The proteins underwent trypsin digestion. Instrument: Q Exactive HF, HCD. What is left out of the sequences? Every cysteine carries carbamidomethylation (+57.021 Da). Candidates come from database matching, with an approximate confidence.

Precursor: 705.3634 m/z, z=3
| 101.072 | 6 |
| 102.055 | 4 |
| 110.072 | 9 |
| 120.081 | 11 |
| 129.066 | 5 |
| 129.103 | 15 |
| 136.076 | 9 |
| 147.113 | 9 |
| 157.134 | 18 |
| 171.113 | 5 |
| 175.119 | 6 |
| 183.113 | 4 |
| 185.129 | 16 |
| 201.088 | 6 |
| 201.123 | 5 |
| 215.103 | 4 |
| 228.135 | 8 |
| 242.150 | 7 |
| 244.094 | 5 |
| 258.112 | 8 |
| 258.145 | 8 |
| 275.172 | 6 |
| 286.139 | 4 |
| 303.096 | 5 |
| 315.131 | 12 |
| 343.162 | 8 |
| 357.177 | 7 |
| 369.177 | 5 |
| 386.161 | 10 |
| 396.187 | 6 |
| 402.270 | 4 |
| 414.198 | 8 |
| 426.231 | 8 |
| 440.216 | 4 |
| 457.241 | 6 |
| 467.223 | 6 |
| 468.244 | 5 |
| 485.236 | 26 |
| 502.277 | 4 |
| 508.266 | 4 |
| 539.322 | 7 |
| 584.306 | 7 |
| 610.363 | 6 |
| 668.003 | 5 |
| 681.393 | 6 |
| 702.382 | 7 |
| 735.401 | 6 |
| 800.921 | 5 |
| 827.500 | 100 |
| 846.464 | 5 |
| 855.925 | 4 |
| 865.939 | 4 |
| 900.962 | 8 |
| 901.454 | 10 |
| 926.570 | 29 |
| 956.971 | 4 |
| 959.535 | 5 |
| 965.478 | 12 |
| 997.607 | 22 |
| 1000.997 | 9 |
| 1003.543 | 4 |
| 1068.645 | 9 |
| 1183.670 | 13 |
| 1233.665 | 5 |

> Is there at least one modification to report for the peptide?
Nope.

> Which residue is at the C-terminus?
Lysine, symbol K.

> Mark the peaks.
147.113 → y1
275.172 → y2
846.464 → y7
959.535 → y8
1233.665 → y10
735.401 → y12++
800.921 → y13++
900.962 → y15++
965.478 → y16++
1000.997 → y17++
185.129 → b2
855.925 → b15++
129.103 → y1-H2O
258.145 → y2-NH3
956.971 → y16-NH3++
157.134 → a2
467.223 → int. HLES
101.072 → immonium Q
102.055 → immonium E
110.072 → immonium H

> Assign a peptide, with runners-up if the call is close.
LAEAEMHVHHLESLLEQK - 99%
Another precursor seems to contribute: GAVDAAVPTNIIAAK [z=2] - b2 129.066, b3 228.135, b4 343.162, y4 402.270, b5 414.198, b6 485.236, b7 584.306, y8 827.500, y9 926.570, y10 997.607, y11 1068.645, y12 1183.670